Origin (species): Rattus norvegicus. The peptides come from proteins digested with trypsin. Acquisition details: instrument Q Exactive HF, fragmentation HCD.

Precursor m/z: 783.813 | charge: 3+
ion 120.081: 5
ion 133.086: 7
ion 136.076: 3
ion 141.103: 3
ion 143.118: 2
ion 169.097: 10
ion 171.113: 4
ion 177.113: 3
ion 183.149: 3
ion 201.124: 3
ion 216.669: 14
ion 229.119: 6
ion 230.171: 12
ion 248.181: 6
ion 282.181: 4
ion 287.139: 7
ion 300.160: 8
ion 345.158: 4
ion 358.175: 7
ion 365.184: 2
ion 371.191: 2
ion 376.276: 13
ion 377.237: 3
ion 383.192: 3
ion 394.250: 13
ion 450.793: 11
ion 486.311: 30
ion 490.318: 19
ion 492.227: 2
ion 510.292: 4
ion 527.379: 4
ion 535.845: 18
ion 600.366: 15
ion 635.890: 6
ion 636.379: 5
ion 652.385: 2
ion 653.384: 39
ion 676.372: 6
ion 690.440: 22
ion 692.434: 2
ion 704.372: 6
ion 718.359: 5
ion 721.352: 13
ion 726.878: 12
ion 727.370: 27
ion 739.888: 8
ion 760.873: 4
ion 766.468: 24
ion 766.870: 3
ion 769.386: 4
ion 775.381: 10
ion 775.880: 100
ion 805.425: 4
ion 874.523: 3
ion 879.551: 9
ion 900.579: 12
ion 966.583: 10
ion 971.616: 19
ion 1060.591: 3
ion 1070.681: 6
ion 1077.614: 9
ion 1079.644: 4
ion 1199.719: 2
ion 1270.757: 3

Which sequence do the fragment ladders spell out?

Converting the precursor at m/z 783.813 (3+) to neutral mass gives 2348.417 Da.

From the C-terminus, the y series, with water plus one proton (19.018) as its origin:
y1 376.276: +357.258 = K(+229.16)
y2 490.318: +114.042 = N
y3 653.384: +163.066 = Y
y4 766.468: +113.084 = L/I
y5 879.551: +113.083 = L/I
y6 966.583: +87.032 = S
What is left from the last y ion to MH+: 1382.84 = an unresolved gap

With a proton (1.007) as the starting point, the b ladder from the N-terminus reads:
b? 527.379: +526.372 = an unresolved gap
b? 690.440: +163.061 = Y
b? 900.579: +210.139 = a gap that may be L/I + P (this step gives no order)
b? 971.616: +71.037 = A
b? 1070.681: +99.065 = V
b? 1199.719: +129.038 = E
b? 1270.757: +71.038 = A

Across the two ladders, b 1270.757 to the complement of y 966.583: 113.09 = L/I

Together the steps give [526.372]Y[210.139]AVEALSLLYNK(tmt), with each open stretch written as its mass. L is written for L/I.

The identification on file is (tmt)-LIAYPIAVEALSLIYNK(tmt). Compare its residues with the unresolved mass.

The gap of 526.372 is (tmt)-LIA, calculated 526.368.
The gap of 210.139 is PI, calculated 210.137.
Total: 2348.413 Da calculated, 2348.417 Da from the precursor.

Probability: 0.99
Marked peaks: y1 (376.276), y2 (490.318), y3 (653.384), y4 (766.468), y5 (879.551), y6 (966.583), b3 (527.379), b4 (690.440), b6 (900.579), b7 (971.616), b8 (1070.681), b9 (1199.719), b10 (1270.757), int(PIA) (282.181), int(AVEA) (371.191), int(PIAVE) (510.292), Y immonium (136.076), cleaved tag (230.171)